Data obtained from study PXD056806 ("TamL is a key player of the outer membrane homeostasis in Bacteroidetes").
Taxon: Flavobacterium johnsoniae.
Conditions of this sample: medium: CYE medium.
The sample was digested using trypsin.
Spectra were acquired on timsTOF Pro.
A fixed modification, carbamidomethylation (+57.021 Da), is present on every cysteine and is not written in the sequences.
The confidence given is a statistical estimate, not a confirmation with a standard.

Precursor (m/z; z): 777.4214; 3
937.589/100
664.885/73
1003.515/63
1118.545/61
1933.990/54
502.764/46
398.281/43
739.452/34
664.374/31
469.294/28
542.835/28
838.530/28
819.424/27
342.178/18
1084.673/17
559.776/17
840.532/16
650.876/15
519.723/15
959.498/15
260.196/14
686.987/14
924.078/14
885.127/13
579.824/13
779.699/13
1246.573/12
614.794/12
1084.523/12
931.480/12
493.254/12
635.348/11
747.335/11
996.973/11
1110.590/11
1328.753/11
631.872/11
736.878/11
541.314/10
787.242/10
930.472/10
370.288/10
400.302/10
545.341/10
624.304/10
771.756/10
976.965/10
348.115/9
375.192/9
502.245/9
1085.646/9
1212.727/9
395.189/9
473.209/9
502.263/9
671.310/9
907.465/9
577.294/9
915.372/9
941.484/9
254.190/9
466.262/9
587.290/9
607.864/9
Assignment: KLGVPPFVVFQDPSLEDMALK [0.99]
Modifications: none; Elemental formula: C109H172N24O30S; Precursor mass error: +1.4 ppm; Explained intensity: 46%; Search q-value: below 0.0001; Protein match: DNA helicase RecQ (BKM63_02800, A0A1J7CNK6); Order taken from the database: K1-V4, P5-F7, P13-S14, L15-E16, D17-A19, L20-K21
Interpreted peaks: y2 at 260.196, y5 at 577.294, y7 at 819.424, y9 at 1003.515, y9++ at 502.263, y10 at 1118.545, y10++ at 559.776, b4 at 398.281, b7 at 739.452, b8 at 838.530, b9 at 937.589, b9++ at 469.294, b10 at 1084.673, b10++ at 542.835, b11 at 1212.727, b12++ at 664.374, y9-H2O++ at 493.254, y11-H2O++ at 614.794, precursor-NH3+++ at 771.756